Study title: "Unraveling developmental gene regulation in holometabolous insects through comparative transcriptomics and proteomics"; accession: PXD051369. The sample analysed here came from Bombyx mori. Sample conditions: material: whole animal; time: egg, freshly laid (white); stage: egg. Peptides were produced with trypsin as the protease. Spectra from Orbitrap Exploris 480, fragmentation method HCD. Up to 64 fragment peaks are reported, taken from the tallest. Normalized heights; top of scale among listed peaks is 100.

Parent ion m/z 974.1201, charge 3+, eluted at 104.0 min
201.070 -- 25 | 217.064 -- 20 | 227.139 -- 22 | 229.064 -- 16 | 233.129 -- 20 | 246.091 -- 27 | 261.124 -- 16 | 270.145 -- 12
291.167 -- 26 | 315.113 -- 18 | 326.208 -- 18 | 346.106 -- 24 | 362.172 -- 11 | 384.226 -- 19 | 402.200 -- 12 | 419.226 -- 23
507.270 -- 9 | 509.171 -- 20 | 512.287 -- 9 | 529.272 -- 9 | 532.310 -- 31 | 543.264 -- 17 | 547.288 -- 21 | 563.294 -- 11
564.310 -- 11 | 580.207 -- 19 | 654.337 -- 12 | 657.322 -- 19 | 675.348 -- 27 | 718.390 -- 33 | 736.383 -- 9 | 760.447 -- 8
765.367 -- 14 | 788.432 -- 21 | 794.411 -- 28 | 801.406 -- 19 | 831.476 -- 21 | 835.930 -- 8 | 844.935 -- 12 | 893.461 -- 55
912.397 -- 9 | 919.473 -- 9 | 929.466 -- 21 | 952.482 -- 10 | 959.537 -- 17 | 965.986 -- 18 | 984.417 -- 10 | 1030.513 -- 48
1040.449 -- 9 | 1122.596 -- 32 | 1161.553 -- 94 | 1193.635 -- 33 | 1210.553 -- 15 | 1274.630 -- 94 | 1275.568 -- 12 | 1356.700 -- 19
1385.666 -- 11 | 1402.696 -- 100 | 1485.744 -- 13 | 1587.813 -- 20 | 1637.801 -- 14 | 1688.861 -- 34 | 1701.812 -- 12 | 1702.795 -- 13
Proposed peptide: [Acetyl]-AIVMAHAPDHVEFSVSFQDM[Oxidation]SPQYR
Confidence: 0.35
Annotation:
  563.294 y4
  912.397 y7
  1040.449 y8
  227.139 b2
  326.208 b3
  736.383 b7
  543.264 b10++
  657.322 b12++
  1210.553 y10-CH4SO
  765.367 b14-H2O++